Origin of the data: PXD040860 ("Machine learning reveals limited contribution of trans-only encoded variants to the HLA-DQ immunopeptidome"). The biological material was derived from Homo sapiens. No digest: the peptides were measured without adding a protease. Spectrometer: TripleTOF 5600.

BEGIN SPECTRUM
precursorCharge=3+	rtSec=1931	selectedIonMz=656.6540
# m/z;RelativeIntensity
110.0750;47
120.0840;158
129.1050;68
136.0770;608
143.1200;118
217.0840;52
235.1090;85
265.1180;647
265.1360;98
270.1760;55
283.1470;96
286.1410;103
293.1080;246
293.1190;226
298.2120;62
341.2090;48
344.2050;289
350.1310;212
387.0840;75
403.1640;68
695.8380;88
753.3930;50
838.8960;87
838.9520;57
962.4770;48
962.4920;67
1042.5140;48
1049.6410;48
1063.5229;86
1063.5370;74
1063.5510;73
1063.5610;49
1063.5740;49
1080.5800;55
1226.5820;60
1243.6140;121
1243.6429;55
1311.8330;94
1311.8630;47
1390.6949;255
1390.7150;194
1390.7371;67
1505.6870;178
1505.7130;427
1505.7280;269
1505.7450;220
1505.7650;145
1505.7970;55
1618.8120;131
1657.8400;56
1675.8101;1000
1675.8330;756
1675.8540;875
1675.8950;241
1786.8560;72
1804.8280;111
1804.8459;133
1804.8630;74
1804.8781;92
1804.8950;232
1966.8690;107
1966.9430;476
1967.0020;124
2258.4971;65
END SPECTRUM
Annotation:
1080.58: y_9
1243.64: y_10 +Y
1390.72: y_11 +F
1505.75: y_12 +D
1618.81: y_13 +I
1675.85: y_14 +G
1804.88: y_15 +E
293.11: b_2 +YE
350.13: b_3 +G
962.49: y_8-NH3
1063.55: y_9-NH3
1657.84: y_14-H2O
1786.86: y_15-H2O
265.12: a_2
286.14: int GID
136.08: Imm-Y
Call: YEGIDFYTSITRARFE (90%)
Modifications: none; Formula: C90H130N22O28; Calculated mass: 1966.9425 Da; Error: -1.2 ppm